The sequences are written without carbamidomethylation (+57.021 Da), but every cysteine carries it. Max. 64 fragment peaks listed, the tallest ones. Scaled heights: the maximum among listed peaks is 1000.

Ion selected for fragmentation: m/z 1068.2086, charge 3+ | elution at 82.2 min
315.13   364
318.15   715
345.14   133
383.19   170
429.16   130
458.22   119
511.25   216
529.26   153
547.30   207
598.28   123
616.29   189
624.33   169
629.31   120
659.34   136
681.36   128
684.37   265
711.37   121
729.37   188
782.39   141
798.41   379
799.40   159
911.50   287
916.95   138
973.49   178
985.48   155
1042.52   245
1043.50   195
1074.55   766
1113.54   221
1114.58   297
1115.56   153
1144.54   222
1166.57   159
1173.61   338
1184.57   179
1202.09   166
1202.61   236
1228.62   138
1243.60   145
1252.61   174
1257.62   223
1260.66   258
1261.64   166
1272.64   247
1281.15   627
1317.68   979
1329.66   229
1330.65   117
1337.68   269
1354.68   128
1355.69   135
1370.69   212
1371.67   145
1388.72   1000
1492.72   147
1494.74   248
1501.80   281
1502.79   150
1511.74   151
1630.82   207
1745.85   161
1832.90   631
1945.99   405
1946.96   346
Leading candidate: TIGEQLGTSEQIISDEIAGSVYLNHSAIEK (0.99)
Formula: C138H224N36O51
Calculated mass: 3201.6041 Da
Error: -0.0 ppm
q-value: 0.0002
Protein: Putative alkaline phosphatase (PBR_0795, D8E0H0)
Protein positions: 330-359
Protein's organism: Segatella baroniae
Residues the ladder does not order: T1-I2, G3-Q5, S9-Q11, S26-K30
Peaks accounted for: y13 at 1388.72 | y12 at 1317.68 | y9 at 1074.55 | y17 at 1832.90 | y24++ at 1281.15 | y18 at 1945.99 | y7 at 798.41 | int. GEQ at 315.13 | y10 at 1173.61 | y8 at 911.50 | y14 at 1501.80 | y25++ at 1337.68 | y6 at 684.37 | y11 at 1260.66 | y28++ at 1494.74 | y24-NH3++ at 1272.64 | b12 at 1257.62 | b11 at 1144.54 | b5-H2O at 511.25 | b13 at 1370.69 | y5 at 547.30 | y15 at 1630.82 | y18++ at 973.49 | y23++ at 1252.61 | b4-H2O at 383.19 | b6-H2O at 624.33 | y22++ at 1202.09 | y16 at 1745.85 | b5 at 529.26 | y23-H2O++ at 1243.60 | y13-NH3 at 1371.67 | y17++ at 916.95 | y12++ at 659.34 | int. SEQ at 345.14 | b7-H2O at 681.36 | int. SEQI at 458.22

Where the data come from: The biological material was derived from Segatella baroniae B14. Experimental condition: strain: B14; material: cells; medium: M2-B. The proteins were cleaved with trypsin. Fragmentation by HCD; spectra measured on Q Exactive HF.